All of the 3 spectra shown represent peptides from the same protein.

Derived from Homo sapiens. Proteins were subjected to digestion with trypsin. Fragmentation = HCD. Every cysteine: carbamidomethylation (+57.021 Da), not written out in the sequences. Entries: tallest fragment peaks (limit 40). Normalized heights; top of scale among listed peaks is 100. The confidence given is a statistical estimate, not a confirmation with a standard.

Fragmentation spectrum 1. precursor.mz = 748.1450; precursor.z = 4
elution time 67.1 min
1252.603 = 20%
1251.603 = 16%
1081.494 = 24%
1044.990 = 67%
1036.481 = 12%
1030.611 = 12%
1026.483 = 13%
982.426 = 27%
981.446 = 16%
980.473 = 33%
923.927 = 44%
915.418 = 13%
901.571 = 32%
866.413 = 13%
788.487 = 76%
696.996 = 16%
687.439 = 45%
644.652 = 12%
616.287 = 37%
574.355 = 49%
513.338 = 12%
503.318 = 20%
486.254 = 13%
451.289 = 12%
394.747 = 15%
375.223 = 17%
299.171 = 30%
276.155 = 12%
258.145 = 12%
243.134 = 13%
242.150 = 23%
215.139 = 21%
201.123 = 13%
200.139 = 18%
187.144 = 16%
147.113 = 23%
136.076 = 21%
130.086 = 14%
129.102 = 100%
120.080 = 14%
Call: KLEDECSELKRDIDDLELTLAKVEK
Conf.: secure, 99%
Fragment matches: 129.102 [y1-18], 130.086 [y1-17], 147.113 [y1], 187.144 [internal LT-28], 200.139 [internal AK], 215.139 [internal LT], 243.134 [internal LE], 258.145 [y2-18], 276.155 [y2], 375.223 [y3], 394.747 [y7^2], 451.289 [y8^2], 486.254 [b4], 503.318 [y4], 574.355 [y5], 616.287 [b15^3], 687.439 [y6], 696.996 [b17^3], 788.487 [y7], 866.413 [b14^2], 901.571 [y8], 915.418 [b15-17^2], 923.927 [b15^2], 980.473 [b16^2], 1030.611 [y9], 1036.481 [b17-17^2], 1044.990 [b17^2]

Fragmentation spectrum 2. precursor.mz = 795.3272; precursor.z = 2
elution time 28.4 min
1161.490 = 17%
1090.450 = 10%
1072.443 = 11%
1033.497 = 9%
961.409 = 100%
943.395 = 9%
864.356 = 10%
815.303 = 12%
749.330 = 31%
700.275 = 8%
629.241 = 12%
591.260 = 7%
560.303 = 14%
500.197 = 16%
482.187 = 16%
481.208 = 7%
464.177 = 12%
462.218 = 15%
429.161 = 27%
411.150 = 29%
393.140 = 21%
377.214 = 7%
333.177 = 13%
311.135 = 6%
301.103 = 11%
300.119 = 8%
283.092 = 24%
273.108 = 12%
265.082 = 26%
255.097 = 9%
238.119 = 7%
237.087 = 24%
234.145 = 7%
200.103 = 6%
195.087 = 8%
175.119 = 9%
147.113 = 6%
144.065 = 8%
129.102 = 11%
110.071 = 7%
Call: (ac)-EEQAEPDGTEEADK
Conf.: secure, 99%
Fragment matches: 129.102 [y1-18], 144.065 [a1], 147.113 [y1], 200.103 [internal QA], 273.108 [a2], 283.092 [b2-18], 301.103 [b2], 333.177 [y3], 411.150 [b3-18], 429.161 [b3], 462.218 [y4], 481.208 [y9^2], 482.187 [b4-18], 500.197 [b4], 591.260 [y5], 629.241 [b5], 749.330 [y7], 864.356 [y8], 943.395 [y9-18], 961.409 [y9], 1072.443 [y10-18], 1090.450 [y10], 1161.490 [y11]

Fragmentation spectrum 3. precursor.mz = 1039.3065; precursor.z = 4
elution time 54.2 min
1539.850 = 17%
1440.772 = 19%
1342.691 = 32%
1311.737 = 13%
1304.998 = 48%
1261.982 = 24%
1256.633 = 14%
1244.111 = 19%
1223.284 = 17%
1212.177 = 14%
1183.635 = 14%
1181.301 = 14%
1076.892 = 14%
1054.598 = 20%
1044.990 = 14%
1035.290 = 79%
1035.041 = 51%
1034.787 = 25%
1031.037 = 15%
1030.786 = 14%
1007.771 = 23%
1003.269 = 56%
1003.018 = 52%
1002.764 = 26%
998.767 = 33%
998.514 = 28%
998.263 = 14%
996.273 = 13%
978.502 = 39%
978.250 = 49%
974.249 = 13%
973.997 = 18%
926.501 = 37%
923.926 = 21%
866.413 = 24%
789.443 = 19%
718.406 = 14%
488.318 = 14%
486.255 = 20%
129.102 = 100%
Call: KLEDECSELKRDIDDLELTLAKVEKEKHATENKVK
Conf.: secure, 99%
Fragment matches: 129.102 [y1-18], 486.255 [b4], 488.318 [y4], 718.406 [y6], 789.443 [y7], 866.413 [b14^2], 923.926 [b15^2], 926.501 [y8], 1034.787 [prec-18^4], 1035.041 [prec-17^4], 1035.290 [prec-17^4 iso1], 1044.990 [b17^2], 1054.598 [y9], 1076.892 [b27^3], 1183.635 [y10], 1212.177 [y21^2], 1244.111 [b21^2], 1261.982 [y32^3], 1304.998 [y33^3], 1311.737 [y11], 1342.691 [y34^3], 1440.772 [y12], 1539.850 [y13]

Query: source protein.
Myosin-7 (MYH7, P12883).